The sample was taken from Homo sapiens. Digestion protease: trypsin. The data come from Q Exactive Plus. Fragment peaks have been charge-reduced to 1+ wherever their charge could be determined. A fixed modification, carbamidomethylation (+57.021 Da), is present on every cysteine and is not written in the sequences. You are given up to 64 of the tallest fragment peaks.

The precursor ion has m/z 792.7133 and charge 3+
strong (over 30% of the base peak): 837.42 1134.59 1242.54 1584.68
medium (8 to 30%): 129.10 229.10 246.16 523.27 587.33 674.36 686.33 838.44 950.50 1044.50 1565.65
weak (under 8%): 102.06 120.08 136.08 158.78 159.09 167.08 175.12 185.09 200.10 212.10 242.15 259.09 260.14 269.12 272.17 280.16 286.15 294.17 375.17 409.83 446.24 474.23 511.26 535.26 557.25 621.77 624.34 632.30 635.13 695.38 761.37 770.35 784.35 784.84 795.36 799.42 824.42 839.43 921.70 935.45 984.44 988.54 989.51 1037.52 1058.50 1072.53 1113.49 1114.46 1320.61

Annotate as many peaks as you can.
175.12 y1+ | 272.17 y2+ | 587.33 y5+ | 294.17 y5++ | 674.36 y6+ | 837.42 y7+ | 950.50 y8+ | 1037.52 y9+ | 1134.59 y10+ | 286.15 b2+ | 511.26 b4+ | 624.34 b5+ | 695.38 b6+ | 824.42 b7+ | 984.44 b8+ | 1113.49 b9+ | 557.25 b9++ | 1242.54 b10+ | 621.77 b10++ | 770.35 b13++ | 269.12 b2-NH3+ | 761.37 b13-H2O++ | 102.06 a1+ | 167.08 int(PS-H2O) | 185.09 int(PS) | 242.15 int(QL) | 259.09 int(EE) | 120.08 imm(F) | 136.08 imm(Y)

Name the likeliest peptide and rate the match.
ERPQLAECEEPSIYSPAFPR
Estimated probability: 0.99

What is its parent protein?
Membrane-associated phosphatidylinositol transfer protein 1 (PITPNM1, O00562), residues 882 to 901.

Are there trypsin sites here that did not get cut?
None were missed.

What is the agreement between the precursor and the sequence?
The computed m/z is 792.7145; the error is therefore -1.5 ppm.